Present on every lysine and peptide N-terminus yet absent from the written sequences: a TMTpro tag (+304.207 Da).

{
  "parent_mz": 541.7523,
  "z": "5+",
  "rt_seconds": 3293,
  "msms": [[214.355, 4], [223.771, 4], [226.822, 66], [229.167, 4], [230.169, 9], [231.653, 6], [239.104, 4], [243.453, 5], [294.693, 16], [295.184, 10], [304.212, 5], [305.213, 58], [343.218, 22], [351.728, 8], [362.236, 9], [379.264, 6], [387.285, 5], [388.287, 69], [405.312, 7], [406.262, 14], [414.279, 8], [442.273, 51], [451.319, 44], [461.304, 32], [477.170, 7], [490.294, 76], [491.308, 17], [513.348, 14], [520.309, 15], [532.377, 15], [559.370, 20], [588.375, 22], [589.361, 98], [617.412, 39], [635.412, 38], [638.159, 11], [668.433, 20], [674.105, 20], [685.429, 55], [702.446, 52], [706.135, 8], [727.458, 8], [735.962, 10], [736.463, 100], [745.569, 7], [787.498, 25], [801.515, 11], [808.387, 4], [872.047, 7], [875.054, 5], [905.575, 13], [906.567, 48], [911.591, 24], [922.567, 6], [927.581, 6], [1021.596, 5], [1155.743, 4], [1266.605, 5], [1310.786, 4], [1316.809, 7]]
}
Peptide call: GQVLVKPGTVKPHK (almost certain)
Modified residues: only the fixed ones | Chemical formula: C100[13C]28H218N24[15N]8O29 | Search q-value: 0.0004 | Protein match: Elongation factor Tu (tuf, Q6MJ00) | Protein's organism: Bdellovibrio bacteriovorus | Precursor neutral mass: 2703.725 Da
Ions assigned: 736.463 [y8^2]; 589.361 [b3]; 490.294 [b2]; 305.213 [cleaved tag]; 685.429 [y3]; 702.446 [b4]; 451.319 [y1]; 617.412 [b6^2]; 635.412 [y9^3]; 787.498 [int(PGTVK)]; 343.218 [y3^2]; 588.375 [y2]; 559.370 [y4^2]; 674.105 [b11^3]; 668.433 [y10^3]; 491.308 [y8^3]; 294.693 [y2^2]; 532.377 [int(VK)]; 801.515 [b5]; 735.962 [b9-18^2]; 362.236 [b1]; 706.135 [y11^3]; 727.458 [y8-18^2]

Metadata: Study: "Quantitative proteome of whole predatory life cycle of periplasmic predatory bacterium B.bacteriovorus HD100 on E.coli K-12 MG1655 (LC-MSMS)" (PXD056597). The analysed material came from Bdellovibrio bacteriovorus HD100. Sample conditions: strain: HD100 and K-12 MG1655; material: cell pellet; genotype: wild type; medium: Ca/HEPES buffer. Digestion was done with trypsin. For these measurements the instrument was Orbitrap Fusion Lumos.